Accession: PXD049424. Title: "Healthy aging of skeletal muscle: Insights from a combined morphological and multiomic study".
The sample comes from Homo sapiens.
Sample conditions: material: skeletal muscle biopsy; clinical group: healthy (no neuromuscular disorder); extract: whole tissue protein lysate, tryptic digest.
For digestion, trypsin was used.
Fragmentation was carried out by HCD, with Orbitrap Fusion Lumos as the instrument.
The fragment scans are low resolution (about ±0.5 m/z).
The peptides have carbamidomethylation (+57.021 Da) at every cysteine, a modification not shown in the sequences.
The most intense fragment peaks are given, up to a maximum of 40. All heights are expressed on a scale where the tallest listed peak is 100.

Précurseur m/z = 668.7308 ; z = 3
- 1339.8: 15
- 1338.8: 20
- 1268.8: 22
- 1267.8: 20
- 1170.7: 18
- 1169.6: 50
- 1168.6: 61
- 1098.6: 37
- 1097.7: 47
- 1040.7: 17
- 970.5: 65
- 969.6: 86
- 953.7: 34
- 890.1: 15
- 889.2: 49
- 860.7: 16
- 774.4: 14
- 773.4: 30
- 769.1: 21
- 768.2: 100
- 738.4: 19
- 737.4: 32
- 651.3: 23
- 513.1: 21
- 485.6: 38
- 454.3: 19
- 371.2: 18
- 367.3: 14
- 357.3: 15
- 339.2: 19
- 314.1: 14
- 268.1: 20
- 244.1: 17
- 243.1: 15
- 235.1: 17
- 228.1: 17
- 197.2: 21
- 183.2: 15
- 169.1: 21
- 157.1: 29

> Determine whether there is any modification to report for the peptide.
No, nothing to report.

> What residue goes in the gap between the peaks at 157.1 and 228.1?
A residue mass of 71.0, that of alanine (A), matches the observed gap of 71.0.

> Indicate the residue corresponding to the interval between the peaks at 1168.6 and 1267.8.
The gap comes to 99.2. The residue that fits is valine (V), residue mass 99.1.

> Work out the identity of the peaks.
357.3 y3 +PLK, 773.4 y6 +FLR, 969.6 y8 +PV, 485.6 y8^2, 1040.7 y9 +A, 1097.7 y10 +G, 1168.6 y11 +A, 1267.8 y12 +V, 1338.8 y13 +A, 768.2 y15^2 +PV, 860.7 y18^2 +GGA, 889.2 y19^2 +G, 157.1 b2 +VG, 228.1 b3 +A, 737.4 b10, 454.3 b12^2 +VA, 243.1 y2-17, 339.2 y3-18, 268.1 b4-17, 371.2 a6, 314.1 a5 or y5^2, 738.4 b10 13C, 774.4 y6 13C, 970.5 y8 13C, 1098.6 y10 13C, 1169.6 y11 13C, 1339.8 y13 13C

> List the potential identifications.
VGAGGGAPVAVAGAPVFLRPLK [99%]